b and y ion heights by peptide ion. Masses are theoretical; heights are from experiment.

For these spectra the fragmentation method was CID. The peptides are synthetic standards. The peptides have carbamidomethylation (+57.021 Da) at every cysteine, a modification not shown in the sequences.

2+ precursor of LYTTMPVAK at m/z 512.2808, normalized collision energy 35
277.155 320 b2
378.202 80 b3
414.271 80 y4
545.312 80 y5
646.359 120 y6
747.407 999 y7

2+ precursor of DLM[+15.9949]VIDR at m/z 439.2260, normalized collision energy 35
175.119 120 y1
229.118 240 b2
290.146 260 y2
325.171 420 y5²⁺
376.154 420 b3
381.713 250 y6²⁺
403.230 609 y3
475.222 250 b4
502.298 779 y4
588.306 120 b5
649.334 999 y5
703.333 60 b6
762.418 80 y6

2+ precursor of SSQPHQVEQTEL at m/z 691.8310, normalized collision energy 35
261.145 30 y2
303.130 30 b3
362.192 100 y3
447.209 20 b8²⁺
490.251 90 y4
492.243 20 y8²⁺
511.239 70 b9²⁺
537.242 50 b5
540.770 40 y9²⁺
561.762 160 b10²⁺
604.799 270 y10²⁺
619.293 350 y5
626.284 999 b11²⁺
648.315 100 y11²⁺
665.300 320 b6
718.362 40 y6
764.369 260 b7
846.420 50 y7
893.411 290 b8
983.479 20 y8
1021.470 390 b9
1080.532 250 y9
1122.517 270 b10
1251.560 10 b11

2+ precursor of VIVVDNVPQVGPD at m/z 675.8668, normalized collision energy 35
231.098 40 y2
288.119 140 y3
312.228 20 b3
387.187 40 y4
411.297 20 b4
515.246 10 y5
526.324 20 b5
612.299 999 y6
640.366 80 b6
711.367 170 y7
739.435 629 b7
825.410 20 y8
940.437 50 y9
964.546 70 b9
1039.505 30 y10
1063.615 260 b10
1120.636 60 b11

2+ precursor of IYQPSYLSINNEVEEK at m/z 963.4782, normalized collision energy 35
277.155 20 b2
405.198 160 y3
504.266 40 y4
589.298 20 b5
633.309 20 y5
747.352 50 y6
752.361 150 b6
861.395 240 y7
865.445 160 b7
906.936 40 y15²⁺
952.477 70 b8
974.479 120 y8
1061.511 350 y9
1065.562 110 b9
1174.595 270 y10
1179.604 20 b10
1337.658 80 y11
1422.690 20 b12
1424.690 20 y12
1521.743 999 y13
1650.801 40 b14
1779.844 30 b15

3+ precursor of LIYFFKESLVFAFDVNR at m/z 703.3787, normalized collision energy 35
227.175 40 b2
289.162 50 y2
325.666 20 y5²⁺
361.185 20 y6²⁺
388.230 120 y3
390.239 50 b3
434.719 240 y7²⁺
471.260 20 b7²⁺
484.253 90 y8²⁺
503.257 340 y4
514.776 30 b8²⁺
537.307 50 b4
540.795 30 y9²⁺
571.318 200 b9²⁺
584.311 30 y10²⁺
620.852 569 b10²⁺
648.833 40 y11²⁺
650.326 999 y5
684.376 370 b5
694.387 579 b11²⁺
712.880 20 y12²⁺
721.363 529 y6
729.905 999 b12²⁺
786.414 80 y13²⁺
803.439 170 b13²⁺
812.471 70 b6
859.949 70 y14²⁺
860.953 280 b14²⁺
868.431 500 y7
910.487 210 b15²⁺
941.513 430 b7
967.500 200 y8
998.022 50 y16²⁺
1028.545 40 b8
1080.584 20 y9
1141.629 150 b9
1240.698 250 b10
1387.766 20 b11

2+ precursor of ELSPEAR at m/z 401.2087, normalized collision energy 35
175.119 90 y1
236.629 879 y4²⁺
243.134 80 b2
246.156 210 y2
280.145 480 y5²⁺
330.166 40 b3
375.199 90 y3
472.251 999 y4
559.283 270 y5